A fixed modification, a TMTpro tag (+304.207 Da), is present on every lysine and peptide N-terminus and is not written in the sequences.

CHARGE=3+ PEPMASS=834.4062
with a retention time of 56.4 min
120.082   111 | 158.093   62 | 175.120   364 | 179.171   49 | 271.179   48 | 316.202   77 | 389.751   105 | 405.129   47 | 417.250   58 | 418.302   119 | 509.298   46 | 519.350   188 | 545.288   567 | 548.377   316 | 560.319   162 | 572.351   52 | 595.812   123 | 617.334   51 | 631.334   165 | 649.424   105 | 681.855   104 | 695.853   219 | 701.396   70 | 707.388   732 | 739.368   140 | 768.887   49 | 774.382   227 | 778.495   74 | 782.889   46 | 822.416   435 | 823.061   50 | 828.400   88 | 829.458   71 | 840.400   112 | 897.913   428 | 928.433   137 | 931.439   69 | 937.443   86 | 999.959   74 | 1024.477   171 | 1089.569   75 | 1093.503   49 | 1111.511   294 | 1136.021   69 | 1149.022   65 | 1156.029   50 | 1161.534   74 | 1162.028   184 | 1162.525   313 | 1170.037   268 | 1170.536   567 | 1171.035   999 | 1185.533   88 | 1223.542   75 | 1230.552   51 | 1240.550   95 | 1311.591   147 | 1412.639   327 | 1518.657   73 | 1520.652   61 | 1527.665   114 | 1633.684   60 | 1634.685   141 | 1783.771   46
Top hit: QREQQDTAESSDDFGSQLR
Chance of being right: 98%
Calculated monoisotopic mass: 2500.1751 Da; Cleavages seen: 13 of 18; Taxon: Mus musculus; Observed mass: 2500.197 Da; Stretches of unproven order: Q1-E3, S16-L18
Identified fragments: {"120.082": "F immonium", "158.093": "y1-NH3", "175.120": "y1", "271.179": "y2-NH3", "405.129": "internal SSDD", "545.288": "b6++", "560.319": "y5", "572.351": "b2-NH3", "595.812": "b7++", "631.334": "b8++", "695.853": "b9++", "701.396": "b3-NH3", "707.388": "y6", "739.368": "b10++", "782.889": "b11++", "822.416": "y7", "828.400": "precursor-H2O+++", "829.458": "b4-NH3", "840.400": "b12++", "897.913": "b13++", "937.443": "y8", "999.959": "b15++", "1024.477": "y9", "1089.569": "b6", "1093.503": "y10-H2O", "1111.511": "y10", "1240.550": "y11", "1311.591": "y12", "1412.639": "y13", "1527.665": "y14", "1783.771": "y16"}

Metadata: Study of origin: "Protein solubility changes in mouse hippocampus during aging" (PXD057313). The sample under study is from Mus musculus. Sample conditions: run type: fraction series; material: hippocampus; fraction: 11. Digestion protease: trypsin. For these measurements the instrument was Orbitrap Exploris 480 and fragmentation was done by HCD.